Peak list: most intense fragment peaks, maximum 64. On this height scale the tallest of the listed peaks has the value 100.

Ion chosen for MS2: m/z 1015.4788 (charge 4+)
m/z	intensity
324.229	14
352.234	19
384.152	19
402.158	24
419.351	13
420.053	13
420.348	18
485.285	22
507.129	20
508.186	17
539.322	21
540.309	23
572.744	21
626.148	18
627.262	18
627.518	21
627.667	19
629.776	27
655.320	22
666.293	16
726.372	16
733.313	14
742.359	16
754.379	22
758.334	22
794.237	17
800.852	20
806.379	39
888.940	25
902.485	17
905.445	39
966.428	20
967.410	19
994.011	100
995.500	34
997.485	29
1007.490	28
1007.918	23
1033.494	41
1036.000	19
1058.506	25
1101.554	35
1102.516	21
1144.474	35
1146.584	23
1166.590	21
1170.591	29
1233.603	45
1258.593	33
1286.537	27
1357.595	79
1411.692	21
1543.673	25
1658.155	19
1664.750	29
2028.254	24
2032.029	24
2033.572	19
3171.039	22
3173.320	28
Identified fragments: 806.379: y6; 905.445: y7; 1033.494: y8; 1146.584: y9; 1233.603: y10; 888.940: y15²⁺; 994.011: y17²⁺; 1101.554: y20²⁺; 1258.593: y23²⁺; 1286.537: b11; 1357.595: b12; 1543.673: b13; 800.852: b14²⁺; 324.229: int(PIL); 402.158: int(GQES)
Matches:
1) VNPSQTHNNMYAWGQESGAPILTDDVSLQVFM(+15.99)DHLK (90%)
Chemical formula: C177H268N48O58S2
Theoretical neutral mass: 4057.8939 Da
Bond coverage: 12 of 35
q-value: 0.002
Source protein: Protein transport protein Sec23A (SEC23A, Q15436)
Protein positions: 722-757
Species: Homo sapiens
Residues the ladder does not order: V1-Y11, Q15-E16, S17-A19, P20-I21, L22-V26, F31-K36

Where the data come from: The analysed material came from Homo sapiens. Experimental condition: strain: HEK293; material: cell lysate; extract: GFP-Trap affinity pull-down. Digestion protease: trypsin. Acquired on Q Exactive HF-X with HCD.